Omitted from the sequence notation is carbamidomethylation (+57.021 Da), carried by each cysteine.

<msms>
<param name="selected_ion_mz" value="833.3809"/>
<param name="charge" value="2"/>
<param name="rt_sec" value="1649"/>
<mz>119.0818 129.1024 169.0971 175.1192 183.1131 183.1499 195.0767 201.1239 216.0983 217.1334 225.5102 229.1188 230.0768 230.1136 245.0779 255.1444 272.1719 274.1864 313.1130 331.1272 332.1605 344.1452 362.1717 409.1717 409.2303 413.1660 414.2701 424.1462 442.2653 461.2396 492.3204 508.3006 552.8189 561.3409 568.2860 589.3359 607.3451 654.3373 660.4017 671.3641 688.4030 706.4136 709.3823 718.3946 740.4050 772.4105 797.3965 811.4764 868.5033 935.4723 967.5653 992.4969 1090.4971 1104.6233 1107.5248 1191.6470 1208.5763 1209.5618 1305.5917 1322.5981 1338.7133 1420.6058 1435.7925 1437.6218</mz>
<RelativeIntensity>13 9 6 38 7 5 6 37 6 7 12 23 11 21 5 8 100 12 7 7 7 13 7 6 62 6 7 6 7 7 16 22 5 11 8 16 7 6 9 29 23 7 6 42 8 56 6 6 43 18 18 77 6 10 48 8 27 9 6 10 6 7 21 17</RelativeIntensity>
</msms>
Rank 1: VEDNTDGYTYVHPR, confident, 99%
Modifications: none; Chemical formula: C72H104N20O26; Mass error: +2.5 ppm; Bond coverage: 12 of 13; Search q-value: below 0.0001; Precursor neutral mass: 1664.747 Da
Explained peaks: 175.12 y1, 201.12 a2, 216.10 internal NT, 229.12 b2, 230.08 internal DN, 245.08 internal ED, 255.14 y2-NH3, 272.17 y2, 313.11 internal DNT-H2O, 331.13 internal DNT, 344.15 b3, 409.23 y3, 508.30 y4, 654.34 y5-NH3, 671.36 y5, 772.41 y6, 935.47 y7, 992.50 y8, 1090.50 y9-NH3, 1107.52 y9, 1208.58 y10, 1305.59 y11-NH3, 1420.61 y12-NH3

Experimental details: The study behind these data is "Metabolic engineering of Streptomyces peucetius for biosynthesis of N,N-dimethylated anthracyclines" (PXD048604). The biological material was derived from Streptomyces peucetius subsp. caesius. The digestion used trypsin. Fragmentation was carried out by HCD, with Q Exactive HF as the instrument.